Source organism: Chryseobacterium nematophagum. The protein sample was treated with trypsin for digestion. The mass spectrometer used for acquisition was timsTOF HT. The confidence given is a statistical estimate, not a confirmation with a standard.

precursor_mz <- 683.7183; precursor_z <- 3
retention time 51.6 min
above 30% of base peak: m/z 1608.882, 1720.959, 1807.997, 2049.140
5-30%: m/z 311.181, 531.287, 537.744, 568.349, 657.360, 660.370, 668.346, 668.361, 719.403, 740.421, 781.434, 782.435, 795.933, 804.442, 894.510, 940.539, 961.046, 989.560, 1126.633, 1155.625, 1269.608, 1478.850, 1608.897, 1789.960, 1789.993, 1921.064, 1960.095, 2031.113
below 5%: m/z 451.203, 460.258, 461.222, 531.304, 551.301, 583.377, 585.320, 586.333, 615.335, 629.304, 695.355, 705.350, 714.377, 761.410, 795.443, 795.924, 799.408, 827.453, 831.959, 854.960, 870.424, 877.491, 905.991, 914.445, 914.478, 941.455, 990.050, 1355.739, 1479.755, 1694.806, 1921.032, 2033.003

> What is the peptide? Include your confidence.
AGLSIEDIDKILIHQANAK
ID confidence: 99%
Alternatives: none

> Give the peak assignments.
{"internal HQAN": 451.20, "y5": 531.29, "y10^2": 568.35, "y6": 668.35, "y7": 781.43, "y14-18^2": 795.44, "y14-17^2": 795.92, "b8": 799.41, "y14^2": 804.44, "y8-17": 877.49, "y8": 894.51, "b9": 914.45, "y17^2": 961.05, "y18^2": 989.56, "b11": 1155.63, "y13": 1478.85, "y15": 1720.96, "y16-18": 1789.99, "y16": 1808.00, "y17": 1921.06, "y18-18": 1960.10, "p": 2049.14}

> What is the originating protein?
Ketoacyl-ACP synthase III (D1631_09150, A0A3M7TGP7), residues 257 to 275; it is shared, with other genes numbering 1.

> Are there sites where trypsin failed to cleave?
Missed cleavage count: 1; located after K10.